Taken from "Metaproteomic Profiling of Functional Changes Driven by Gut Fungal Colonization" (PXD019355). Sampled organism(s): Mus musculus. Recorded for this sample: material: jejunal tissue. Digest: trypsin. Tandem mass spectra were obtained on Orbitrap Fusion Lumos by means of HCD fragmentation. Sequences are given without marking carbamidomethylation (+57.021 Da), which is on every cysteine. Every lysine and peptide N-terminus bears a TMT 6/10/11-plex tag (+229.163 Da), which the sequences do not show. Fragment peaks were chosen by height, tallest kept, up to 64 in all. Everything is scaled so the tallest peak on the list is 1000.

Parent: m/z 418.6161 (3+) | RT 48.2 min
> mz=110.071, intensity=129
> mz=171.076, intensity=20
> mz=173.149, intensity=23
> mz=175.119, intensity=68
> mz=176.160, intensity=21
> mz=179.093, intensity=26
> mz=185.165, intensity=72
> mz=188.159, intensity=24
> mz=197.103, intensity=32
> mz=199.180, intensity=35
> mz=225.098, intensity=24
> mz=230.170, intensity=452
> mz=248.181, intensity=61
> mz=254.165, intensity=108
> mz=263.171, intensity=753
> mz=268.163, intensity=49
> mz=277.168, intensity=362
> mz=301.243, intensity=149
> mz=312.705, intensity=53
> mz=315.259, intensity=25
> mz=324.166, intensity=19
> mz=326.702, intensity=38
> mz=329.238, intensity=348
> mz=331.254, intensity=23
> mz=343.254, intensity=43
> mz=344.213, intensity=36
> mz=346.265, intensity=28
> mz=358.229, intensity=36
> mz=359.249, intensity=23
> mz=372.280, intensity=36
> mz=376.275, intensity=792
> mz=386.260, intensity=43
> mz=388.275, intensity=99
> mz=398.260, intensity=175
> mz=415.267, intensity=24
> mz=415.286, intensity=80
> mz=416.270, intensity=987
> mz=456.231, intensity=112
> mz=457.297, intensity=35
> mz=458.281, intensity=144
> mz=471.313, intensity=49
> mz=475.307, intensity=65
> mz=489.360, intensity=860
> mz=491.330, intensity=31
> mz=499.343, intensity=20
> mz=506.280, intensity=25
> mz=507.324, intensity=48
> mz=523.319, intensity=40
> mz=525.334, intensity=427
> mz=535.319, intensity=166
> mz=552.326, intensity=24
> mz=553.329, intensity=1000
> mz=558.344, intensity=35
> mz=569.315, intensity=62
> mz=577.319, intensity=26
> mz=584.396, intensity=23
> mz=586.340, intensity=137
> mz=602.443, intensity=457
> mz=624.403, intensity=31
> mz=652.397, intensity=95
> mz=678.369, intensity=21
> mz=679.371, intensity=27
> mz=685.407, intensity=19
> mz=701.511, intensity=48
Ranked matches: {"VSHVIIK": "very high"}
PTMs: only the fixed ones | Elemental formula: C53[13C]8H106N12[15N]2O13 | Share of listed intensity explained: 72% | Backbone bonds with an ion: 6 of 6 | Protein: Lactase/phlorizin hydrolase (Lct, F8VPT3) | Location: 1096-1102 | Protein's organism: Mus musculus
What each peak is: 110.07 is Imm-H; 197.10 is internal SH-28; 225.10 is internal SH; 230.17 is whole tag; 268.16 is b3-18^2+; 277.17 is b3^2+; 301.24 is a1; 324.17 is internal SHV; 326.70 is b4^2+; 329.24 is b1; 359.25 is y1-17; 376.28 is y1; 388.28 is a2; 398.26 is b2-18; 416.27 is b2; 489.36 is y2; 525.33 is a3; 535.32 is b3-18; 553.33 is b3; 602.44 is y3; 624.40 is a4; 652.40 is b4; 701.51 is y4